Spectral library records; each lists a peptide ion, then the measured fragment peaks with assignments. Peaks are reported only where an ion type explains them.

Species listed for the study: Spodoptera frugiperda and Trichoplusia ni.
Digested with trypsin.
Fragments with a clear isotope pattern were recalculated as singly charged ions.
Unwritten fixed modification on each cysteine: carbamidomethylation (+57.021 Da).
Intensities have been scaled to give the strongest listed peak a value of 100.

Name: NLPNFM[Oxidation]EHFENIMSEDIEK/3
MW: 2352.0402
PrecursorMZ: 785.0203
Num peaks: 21
110.072 20 immonium H
120.081 39 immonium F
129.102 32 y1-H2O
130.086 23 y1-NH3
147.113 39 y1
200.139 100 a2
228.134 14 b2
258.145 11 y2-H2O
276.156 11 y2
332.111 5 int SED
359.171 5 int PNF
389.240 7 y3
504.268 6 y4
633.314 5 y5
720.341 15 y6
772.305 4 int PNFM[Oxidation]EH
851.383 16 y7
1078.505 13 y9
1275.559 5 b10
2061.924 9 y17-CH4SO
2125.942 6 y17
Match confidence: very high, 99%